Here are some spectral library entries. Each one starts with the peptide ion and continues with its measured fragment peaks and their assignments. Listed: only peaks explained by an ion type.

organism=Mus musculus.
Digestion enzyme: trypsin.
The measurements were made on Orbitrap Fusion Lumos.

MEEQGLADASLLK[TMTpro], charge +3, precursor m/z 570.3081
451.319|1.000 y1
564.403|0.543 y2
305.214|0.175 cleaved tag
261.090|0.098 b2
233.095|0.064 a2
575.213|0.064 b5
874.359|0.061 b8
688.296|0.047 b6
518.191|0.040 b4
677.487|0.039 y3
759.333|0.032 b7
764.520|0.031 y4
390.133|0.031 b3
Estimated probability: 0.99

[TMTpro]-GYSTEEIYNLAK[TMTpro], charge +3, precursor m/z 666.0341
971.461|1.000 b6
451.319|0.591 y1
522.356|0.546 y2
842.420|0.353 b5
136.075|0.315 imm. Y
1084.545|0.175 b7
713.377|0.156 b4
305.213|0.151 cleaved tag
635.440|0.135 y3
612.330|0.129 b3
695.367|0.127 b4-18
824.409|0.103 b5-18
749.482|0.101 y4
525.298|0.100 b2
943.468|0.099 a6
278.113|0.075 internal YN
362.235|0.074 b1
259.092|0.060 internal EE
732.457|0.047 y4-17
200.139|0.043 internal NL-28
912.545|0.041 y5
814.424|0.040 a5
594.319|0.039 b3-18
1056.552|0.037 a7
895.518|0.033 y5-17
228.133|0.032 internal NL
497.304|0.030 a2
953.453|0.029 b6-18
241.081|0.029 internal EE-18
Estimated probability: 0.99

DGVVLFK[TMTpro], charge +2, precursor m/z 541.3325
451.320|1.000 y1
272.124|0.872 b3
598.388|0.870 y2
305.214|0.409 cleaved tag
711.472|0.368 y3
244.129|0.224 a3
173.056|0.181 b2
810.539|0.166 y4
120.081|0.148 imm. F
371.192|0.104 b4
Estimated probability: 0.95

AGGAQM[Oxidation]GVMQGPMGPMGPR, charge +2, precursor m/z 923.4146
1158.518|1.000 y11
899.420|0.853 y9
1314.607|0.550 y13
1027.478|0.423 y10
1397.643|0.413 y14-64
614.306|0.269 y6
186.087|0.257 b3
1010.454|0.201 y10-17
257.124|0.176 b4
229.129|0.157 a4
557.285|0.154 y5
312.166|0.153 y3-17
882.397|0.149 y9-17
1257.590|0.148 y12
842.398|0.125 y8
329.192|0.120 y3
304.130|0.112 internal M[Oxidation]GV
597.280|0.106 y6-17
540.258|0.102 y5-17
175.118|0.096 y1
272.171|0.077 y2
385.181|0.069 b5
468.220|0.067 b6-64
1297.583|0.066 y13-17
255.144|0.065 y2-17
1141.492|0.060 y11-17
525.241|0.058 b7-64
200.102|0.058 internal AQ
286.121|0.058 internal GPM
368.156|0.056 b5-17
155.081|0.048 internal GP
205.063|0.045 internal M[Oxidation]G
571.232|0.044 b7-18
460.234|0.033 y4
158.092|0.033 a3
Estimated probability: 0.99